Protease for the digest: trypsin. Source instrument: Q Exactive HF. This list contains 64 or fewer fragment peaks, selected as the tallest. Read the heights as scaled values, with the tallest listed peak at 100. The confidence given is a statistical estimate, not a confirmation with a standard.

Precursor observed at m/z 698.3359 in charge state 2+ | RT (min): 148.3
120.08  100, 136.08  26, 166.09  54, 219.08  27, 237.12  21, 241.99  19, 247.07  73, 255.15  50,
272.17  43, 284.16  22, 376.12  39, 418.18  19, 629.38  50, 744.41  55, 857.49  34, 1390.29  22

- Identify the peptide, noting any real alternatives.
  MDEYIDMLIPR, near certain, 99%

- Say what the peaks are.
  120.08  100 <none>, 136.08  26 <imm Y>, 166.09  54 <none>, 219.08  27 <a2>, 237.12  21 <none>, 241.99  19 <none>, 247.07  73 <b2>, 255.15  50 <y2-NH3>,
272.17  43 <y2>, 284.16  22 <none>, 376.12  39 <b3>, 418.18  19 <none>, 629.38  50 <y5>, 744.41  55 <y6>, 857.49  34 <y7>, 1390.29  22 <none>